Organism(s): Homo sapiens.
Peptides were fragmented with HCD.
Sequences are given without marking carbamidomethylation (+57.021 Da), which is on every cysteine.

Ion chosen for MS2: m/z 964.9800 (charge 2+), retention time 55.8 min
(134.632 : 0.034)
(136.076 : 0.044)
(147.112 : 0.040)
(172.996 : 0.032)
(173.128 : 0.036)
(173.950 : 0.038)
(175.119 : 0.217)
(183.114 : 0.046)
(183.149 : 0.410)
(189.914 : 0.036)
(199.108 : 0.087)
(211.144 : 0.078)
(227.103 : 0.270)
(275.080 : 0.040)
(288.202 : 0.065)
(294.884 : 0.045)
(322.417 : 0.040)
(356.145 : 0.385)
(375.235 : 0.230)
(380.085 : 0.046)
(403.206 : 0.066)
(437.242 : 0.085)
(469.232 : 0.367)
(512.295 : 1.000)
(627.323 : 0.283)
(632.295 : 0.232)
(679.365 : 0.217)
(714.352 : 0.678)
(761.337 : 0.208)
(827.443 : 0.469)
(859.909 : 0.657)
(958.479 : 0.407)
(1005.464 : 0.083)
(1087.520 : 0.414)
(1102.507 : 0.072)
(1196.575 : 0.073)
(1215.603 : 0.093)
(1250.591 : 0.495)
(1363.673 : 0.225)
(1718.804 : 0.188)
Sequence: PIPEELYEMLSDHSIR
Probability correct: 0.99
Modified residues: none; Elemental formula: C85H133N21O28S; Precursor error: +5.4 ppm; Intensity explained: 92%; Bond coverage: 13 of 15; Protein's organism: Homo sapiens; Residues whose order the peaks leave open: P1-I2, P3-E4
Peak identities:
136.076 → immonium Y
175.119 → y1+
183.149 → a2+
199.108 → int PE-CO
211.144 → b2+
227.103 → int PE
288.202 → y2+
356.145 → int PEE
375.235 → y3+
437.242 → b4+
469.232 → int IPEE
512.295 → y4+
627.323 → y5+
632.295 → int PEELY
679.365 → b6+
714.352 → y6+
761.337 → int PEELYE
827.443 → y7+
859.909 → y14++
958.479 → y8+
1087.520 → y9+
1102.507 → b9+
1215.603 → b10+
1250.591 → y10+
1363.673 → y11+
1718.804 → y14+